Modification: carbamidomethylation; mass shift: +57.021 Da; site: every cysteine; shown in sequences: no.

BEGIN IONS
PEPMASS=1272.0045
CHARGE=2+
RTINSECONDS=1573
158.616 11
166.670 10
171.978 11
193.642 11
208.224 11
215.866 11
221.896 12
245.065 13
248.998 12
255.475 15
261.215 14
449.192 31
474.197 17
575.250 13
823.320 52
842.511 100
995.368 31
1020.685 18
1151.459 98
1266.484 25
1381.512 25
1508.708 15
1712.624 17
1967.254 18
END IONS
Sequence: TPNFDQKDTDDDGVGDVCDNCR
Probability correct: 0.90
Molecular formula: C99H151N31O44S2
Theoretical neutral mass: 2541.9973 Da
Error: -1.1 ppm
Backbone bonds with an ion: 8 of 21
Protein: YD repeat protein (Fjoh_0606, A5FMC0)
Residues: 3211-3232
Taxon: Flavobacterium johnsoniae
Observed mass: 2541.994 Da
Ions assigned:
449.19: y3
823.32: y6
995.37: y8
1151.46: y10
1266.48: y11
1381.51: y12
1712.62: y15
575.25: b5
474.20: int(PNFD)

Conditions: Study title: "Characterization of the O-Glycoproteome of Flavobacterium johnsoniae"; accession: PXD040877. Sample: Flavobacterium johnsoniae UW101. Proteolytic enzyme: trypsin. The data come from Orbitrap Fusion Lumos.